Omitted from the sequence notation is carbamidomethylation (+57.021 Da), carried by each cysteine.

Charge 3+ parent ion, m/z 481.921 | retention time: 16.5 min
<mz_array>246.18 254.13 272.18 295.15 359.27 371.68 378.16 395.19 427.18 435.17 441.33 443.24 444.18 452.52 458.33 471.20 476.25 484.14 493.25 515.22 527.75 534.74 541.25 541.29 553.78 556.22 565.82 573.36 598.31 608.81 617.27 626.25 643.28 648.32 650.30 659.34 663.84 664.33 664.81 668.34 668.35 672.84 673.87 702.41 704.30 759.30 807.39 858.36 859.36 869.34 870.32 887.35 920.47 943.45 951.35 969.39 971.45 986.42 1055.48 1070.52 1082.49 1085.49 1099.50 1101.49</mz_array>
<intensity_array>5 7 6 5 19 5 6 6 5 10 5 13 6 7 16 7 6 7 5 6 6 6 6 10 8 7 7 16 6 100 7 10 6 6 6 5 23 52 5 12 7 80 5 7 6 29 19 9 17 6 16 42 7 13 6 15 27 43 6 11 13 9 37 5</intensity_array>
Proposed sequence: VQNREDEDVVLK
Confidence: confident, 99%
Modifications: none
Formula: C60H102N18O23
Monoisotopic mass: 1442.7365 Da
Bonds covered: 6 of 11
Precursor neutral mass: 1442.741 Da
Residues whose order the peaks leave open: N3-D6, V10-K12
Fragment ions: {"y3": 359.27, "b6(2+)": 371.68, "y4": 458.33, "parent-17(3+)": 476.25, "int(NRED)": 515.22, "b9-17(2+)": 534.74, "y5": 573.36, "y10(2+)": 608.81, "y11-18(2+)": 663.84, "y11-17(2+)": 664.33, "y11(2+)": 672.84, "y6": 702.41, "b8-17": 969.39, "b8": 986.42, "b9": 1085.49}

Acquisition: Organism(s): Adineta vaga. The sample: material: whole animal soluble protein extract. For digestion, trypsin was used. Acquisition instrument: timsTOF Pro.